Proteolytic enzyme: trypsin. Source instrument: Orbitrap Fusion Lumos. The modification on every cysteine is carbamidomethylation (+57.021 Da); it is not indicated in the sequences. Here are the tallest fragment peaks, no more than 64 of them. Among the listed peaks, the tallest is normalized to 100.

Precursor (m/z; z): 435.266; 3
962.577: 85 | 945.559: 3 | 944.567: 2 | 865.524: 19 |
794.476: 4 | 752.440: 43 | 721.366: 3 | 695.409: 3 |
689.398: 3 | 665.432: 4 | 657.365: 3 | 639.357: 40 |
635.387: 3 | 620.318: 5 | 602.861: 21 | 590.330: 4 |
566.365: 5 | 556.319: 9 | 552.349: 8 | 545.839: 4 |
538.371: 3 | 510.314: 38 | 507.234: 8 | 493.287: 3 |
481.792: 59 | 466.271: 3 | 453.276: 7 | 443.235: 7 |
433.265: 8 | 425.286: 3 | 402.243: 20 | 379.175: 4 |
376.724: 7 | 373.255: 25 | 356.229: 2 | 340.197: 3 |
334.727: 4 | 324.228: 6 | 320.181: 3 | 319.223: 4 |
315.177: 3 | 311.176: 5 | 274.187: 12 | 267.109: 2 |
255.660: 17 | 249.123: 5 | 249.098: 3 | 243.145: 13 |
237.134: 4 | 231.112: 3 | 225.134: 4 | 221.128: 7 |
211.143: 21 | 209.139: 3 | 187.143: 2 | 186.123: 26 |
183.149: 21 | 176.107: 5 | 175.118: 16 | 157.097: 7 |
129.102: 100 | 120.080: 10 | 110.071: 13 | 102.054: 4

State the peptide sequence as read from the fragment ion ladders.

The 3+ precursor ion, m/z 435.266, has neutral mass 1302.776 Da.

Take water plus a proton (19.018) as the start and read the y series from the C-terminus:
y1 175.118: +156.100 = R
y2 274.187: +99.069 = V
y3 373.255: +99.068 = V
y4 510.314: +137.059 = H
y5 639.357: +129.043 = E
y6 752.440: +113.083 = L/I
y7 865.524: +113.084 = L/I
y8 962.577: +97.053 = P
Intact peptide (MH+) less the final y ion: 341.21 = a gap of unknown composition

Stepping through the b ions from the N-terminus, beginning from a proton (1.007):
b ion 157.097: +156.090 = a gap that fits R, or G + V (order open)
b ion 552.349: +395.252 = a gap of unknown composition
b ion 665.432: +113.083 = L/I
b ion 794.476: +129.044 = E

Joining the ladders at b 157.097 and y 962.577: 185.12 = a gap that fits G + K (order open)

From these steps alone: {156.090}{185.12}PLLEHVVR. L is written for L/I.

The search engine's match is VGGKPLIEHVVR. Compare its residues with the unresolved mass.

The gap of 156.090 is VG, calculated 156.090.
The gap of 185.12 is GK, calculated 185.116.
Its calculated mass is 1302.777 Da, and the precursor gives 1302.776.

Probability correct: 0.99
Explained peaks:
imm E 102.054
imm H 110.071
a2+ 129.102
b2+ 157.097
y1+ 175.118
int(PL-CO) 183.149
a3+ 186.123
int(HV-CO) 209.139
int(PL) 211.143
int(HV) 237.134
int(GGK) 243.145
int(EH-H2O) 249.098
y4++ 255.660
int(EH) 267.109
y2+ 274.187
y5-H2O++ 311.176
y5++ 320.181
int(PLI) 324.228
int(GGKP) 340.197
y3-NH3+ 356.229
y3+ 373.255
y6++ 376.724
y11+++ 402.243
y7++ 433.265
b9++ 466.271
y8++ 481.792
y4-NH3+ 493.287
y4+ 510.314
y9++ 545.839
b6+ 552.349
int(PLIEH) 590.330
y11++ 602.861
y5+ 639.357
b7+ 665.432
int(PLIEHV) 689.398
y6+ 752.440
b8+ 794.476
y7+ 865.524
y8-H2O+ 944.567
y8-NH3+ 945.559
y8+ 962.577
Apparently also in the isolation window: FTIQGM[Oxidation]R (2+), giving b2+ 249.123, y3+ 379.175, y4+ 507.234, y5+ 620.318, y6+ 721.366